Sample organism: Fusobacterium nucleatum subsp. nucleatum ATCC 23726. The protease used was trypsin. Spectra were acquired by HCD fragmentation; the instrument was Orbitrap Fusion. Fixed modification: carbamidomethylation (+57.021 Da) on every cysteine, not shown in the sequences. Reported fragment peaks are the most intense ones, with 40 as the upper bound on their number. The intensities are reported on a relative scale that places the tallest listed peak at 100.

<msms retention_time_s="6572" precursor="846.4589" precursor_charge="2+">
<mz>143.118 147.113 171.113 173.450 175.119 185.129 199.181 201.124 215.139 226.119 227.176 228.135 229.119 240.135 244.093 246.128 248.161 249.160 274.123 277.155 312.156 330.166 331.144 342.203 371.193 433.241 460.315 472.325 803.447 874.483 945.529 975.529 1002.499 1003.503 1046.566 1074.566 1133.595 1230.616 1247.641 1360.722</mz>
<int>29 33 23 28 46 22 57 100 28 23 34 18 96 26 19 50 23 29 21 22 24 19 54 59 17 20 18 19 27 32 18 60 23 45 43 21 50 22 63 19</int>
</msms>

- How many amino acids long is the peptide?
  15 amino acid residues.

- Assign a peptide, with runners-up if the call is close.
  #1 DIIYLEDGDVVLVTK: 0.99

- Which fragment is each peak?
  y(1) (147.113), a(2) (201.124), b(2) (229.119), y(2) (248.161), b(3) (342.203), int GDVV (371.193), y(4) (460.315), y(9) (945.529), y(10) (1074.566)

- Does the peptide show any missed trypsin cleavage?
  No site was missed.

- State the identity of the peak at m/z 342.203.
  The peak at m/z 342.203 is b(3): the first 3 residues (DII), charge 1+.

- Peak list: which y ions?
  y1, y2, y4, y9 and y10.

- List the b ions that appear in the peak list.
  b2 and b3.